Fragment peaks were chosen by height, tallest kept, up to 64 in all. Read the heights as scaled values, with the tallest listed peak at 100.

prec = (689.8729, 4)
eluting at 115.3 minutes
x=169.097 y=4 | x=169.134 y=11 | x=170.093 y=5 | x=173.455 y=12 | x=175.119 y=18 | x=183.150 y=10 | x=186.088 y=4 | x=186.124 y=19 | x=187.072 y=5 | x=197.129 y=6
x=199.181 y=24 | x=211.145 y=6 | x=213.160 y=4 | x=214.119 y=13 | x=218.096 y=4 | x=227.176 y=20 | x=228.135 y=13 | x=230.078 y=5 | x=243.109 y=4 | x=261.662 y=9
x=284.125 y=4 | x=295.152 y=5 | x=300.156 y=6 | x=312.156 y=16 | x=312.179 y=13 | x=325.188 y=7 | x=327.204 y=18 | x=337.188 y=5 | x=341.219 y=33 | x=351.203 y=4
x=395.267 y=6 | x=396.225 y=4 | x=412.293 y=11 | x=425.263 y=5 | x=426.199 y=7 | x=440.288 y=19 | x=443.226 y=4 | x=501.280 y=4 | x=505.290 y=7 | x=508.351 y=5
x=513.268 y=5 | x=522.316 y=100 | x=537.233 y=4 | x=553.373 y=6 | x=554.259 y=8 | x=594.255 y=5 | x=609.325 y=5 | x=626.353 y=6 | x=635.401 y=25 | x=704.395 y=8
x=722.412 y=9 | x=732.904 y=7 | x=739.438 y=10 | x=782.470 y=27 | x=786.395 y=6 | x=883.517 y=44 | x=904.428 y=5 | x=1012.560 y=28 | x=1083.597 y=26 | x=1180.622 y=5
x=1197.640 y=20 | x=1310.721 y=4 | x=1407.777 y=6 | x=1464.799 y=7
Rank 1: ILNVLGEPVDNQGPLNAETFLPIHR
Match probability: 50%
Could also be: ILNVLGEPVDNQGPINAETFLPIHR [50%]
Measured neutral mass: 2755.462 Da
Assignments (first sequence): y1 175.12 | y2 312.18 | y3 425.26 | y4 522.32 | y4++ 261.66 | y5 635.40 | y6 782.47 | y7 883.52 | y8 1012.56 | y9 1083.60 | y10 1197.64 | y11 1310.72 | y12 1407.78 | y12++ 704.40 | y13 1464.80 | y13++ 732.90 | b2 227.18 | b3 341.22 | b4 440.29 | b5 553.37 | b7 739.44 | y2-NH3 295.15 | y4-NH3 505.29 | y10-NH3 1180.62 | b7-NH3 722.41 | a2 199.18 | a4 412.29 | int. PV-CO 169.13 | int. PL-CO 183.15 | int. QG 186.09 | int. NV-CO 186.12 | int. GE 187.07 | int. PV 197.13 | int. PL 211.15 | int. VL 213.16 | int. NV 214.12 | int. LN 228.14 | int. DN 230.08 | int. NQ 243.11 | int. GEP 284.13 | int. LGE 300.16 | int. PVD 312.16 | int. PLN 325.19 | int. LNV 327.20 | int. QGPL 396.23 | int. PVDN 426.20 | int. PVDNQ 554.26

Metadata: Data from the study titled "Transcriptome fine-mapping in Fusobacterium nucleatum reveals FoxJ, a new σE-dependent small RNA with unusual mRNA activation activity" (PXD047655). Biological source: Fusobacterium nucleatum subsp. nucleatum ATCC 23726. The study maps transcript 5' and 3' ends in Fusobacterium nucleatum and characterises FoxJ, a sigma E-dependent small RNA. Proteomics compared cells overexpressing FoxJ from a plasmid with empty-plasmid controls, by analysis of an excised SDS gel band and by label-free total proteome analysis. The sample: strain: ATCC 23726; material: cells; genome: NZ_CP028109.1. Proteins were digested with trypsin. These are HCD spectra acquired on Orbitrap Fusion.